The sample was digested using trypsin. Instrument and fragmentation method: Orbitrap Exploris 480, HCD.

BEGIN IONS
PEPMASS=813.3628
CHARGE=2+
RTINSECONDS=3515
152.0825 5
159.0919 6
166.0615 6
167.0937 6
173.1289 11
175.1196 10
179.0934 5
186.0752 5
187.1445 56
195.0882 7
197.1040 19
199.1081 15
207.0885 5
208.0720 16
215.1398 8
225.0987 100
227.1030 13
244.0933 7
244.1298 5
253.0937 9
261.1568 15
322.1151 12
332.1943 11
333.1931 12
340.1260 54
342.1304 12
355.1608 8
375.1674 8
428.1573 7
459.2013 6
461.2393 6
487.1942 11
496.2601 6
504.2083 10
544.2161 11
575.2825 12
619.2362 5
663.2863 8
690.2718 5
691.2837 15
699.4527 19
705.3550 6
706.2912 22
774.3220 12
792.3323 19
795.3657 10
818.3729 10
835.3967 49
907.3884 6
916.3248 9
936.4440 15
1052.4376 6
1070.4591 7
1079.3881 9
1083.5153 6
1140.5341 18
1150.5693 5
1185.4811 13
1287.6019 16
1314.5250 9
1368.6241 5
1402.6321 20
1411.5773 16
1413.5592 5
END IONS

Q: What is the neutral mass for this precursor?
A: Using (m/z − 1.00728) × 2, the mass is 1624.711 Da.

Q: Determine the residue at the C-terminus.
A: Lysine [K].

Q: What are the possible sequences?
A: TLPEDYNC[Carbamidomethyl]HYWK, probability 90%

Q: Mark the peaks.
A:
* 159.0919 = imm(W)
* 187.1445 = a2
* 215.1398 = b2
* 333.1931 = y2
* 496.2601 = y3
* 706.2912 = y10^2+
* 907.3884 = y6
* 1070.4591 = y7
* 1185.4811 = y8
* 1314.5250 = y9
* 1411.5773 = y10